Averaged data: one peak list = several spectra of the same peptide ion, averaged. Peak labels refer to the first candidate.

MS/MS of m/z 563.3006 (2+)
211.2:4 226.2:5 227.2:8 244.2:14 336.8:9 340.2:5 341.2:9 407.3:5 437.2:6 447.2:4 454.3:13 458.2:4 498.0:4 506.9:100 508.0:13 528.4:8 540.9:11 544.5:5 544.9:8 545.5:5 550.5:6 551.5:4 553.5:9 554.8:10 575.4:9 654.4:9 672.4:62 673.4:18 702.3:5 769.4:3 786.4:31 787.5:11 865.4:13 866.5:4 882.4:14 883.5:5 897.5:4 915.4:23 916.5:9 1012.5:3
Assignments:
244.2,y2+
407.3,y3+
575.4,y5+
672.4,y6+
336.8,y6++
786.4,y7+
915.4,y8+
458.2,y8++
1012.5,y9+
506.9,y9++
211.2,b2+
340.2,b3+
454.3,b4+
882.4,b8+
226.2,y2-H2O+
227.2,y2-NH3+
654.4,y6-H2O+
769.4,y7-NH3+
897.5,y8-H2O+
437.2,b4-NH3+
702.3,b7-NH3+
865.4,b8-NH3+
673.4,y6+ isotope
787.5,y7+ isotope
866.5,b8-NH3+ isotope
883.5,b8+ isotope
916.5,y8+ isotope
Proposed sequence: LPENPPAYPK
Assignment confidence: high, 99%
PTMs: none; Monoisotopic mass: 1124.5866 Da; Bond coverage: 7 of 9; Protein match: Signal recognition particle sec65 subunit (sec65, O94407); Taxon: Schizosaccharomyces pombe; Order taken from the database: P6-A7, P9-K10

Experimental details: Source organism: Schizosaccharomyces pombe. Fragmentation by CID. Fragment tolerance: 0.5 m/z.